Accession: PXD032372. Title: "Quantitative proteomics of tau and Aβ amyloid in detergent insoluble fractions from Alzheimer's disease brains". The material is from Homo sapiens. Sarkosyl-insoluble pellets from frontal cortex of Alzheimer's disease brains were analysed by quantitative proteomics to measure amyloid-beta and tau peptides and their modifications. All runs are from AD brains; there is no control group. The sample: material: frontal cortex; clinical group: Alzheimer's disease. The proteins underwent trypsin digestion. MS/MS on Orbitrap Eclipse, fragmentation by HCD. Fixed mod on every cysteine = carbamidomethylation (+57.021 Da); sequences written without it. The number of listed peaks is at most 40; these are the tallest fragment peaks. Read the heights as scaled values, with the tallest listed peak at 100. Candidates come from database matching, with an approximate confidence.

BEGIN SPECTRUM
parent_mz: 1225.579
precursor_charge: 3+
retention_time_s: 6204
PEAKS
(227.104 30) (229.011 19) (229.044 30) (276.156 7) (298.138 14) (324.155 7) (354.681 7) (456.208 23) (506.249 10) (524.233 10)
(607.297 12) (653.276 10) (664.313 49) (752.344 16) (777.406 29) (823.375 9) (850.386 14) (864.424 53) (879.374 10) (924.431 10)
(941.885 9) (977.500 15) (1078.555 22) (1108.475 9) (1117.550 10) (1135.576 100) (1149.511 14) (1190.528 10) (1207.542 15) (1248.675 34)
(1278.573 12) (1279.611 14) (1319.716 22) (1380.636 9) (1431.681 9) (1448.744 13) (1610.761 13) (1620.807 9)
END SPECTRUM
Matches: {"ASAPEPPAEEEVATGTTSASDDLEALGTLSLGTTEEK": 0.90}
Molecular formula: C153H248N38O66
Protein match: NCK-interacting protein with SH3 domain (NCKIPSD, Q9NZQ3)
Taxon: Homo sapiens
Precursor neutral mass: 3673.715 Da
Order not shown by the fragments: A1-E5, P6-E9, T14-L23, T34-E35, E36-K37
Fragment matches: 1135.576: y11; 864.424: y8; 664.313: y6; 1248.675: y12; 227.104: internal PE; 777.406: y7; 456.208: b5; 1319.716: y13; 1078.555: y10; 1207.542: b12; 977.500: y9; 850.386: b9; 298.138: internal APE; 1448.744: y14; 1278.573: b13; 607.297: y5; 506.249: y4; 653.276: internal PPAEEE; 524.233: internal PPAEE; 1108.475: b11; 276.156: y2; 324.155: internal PEP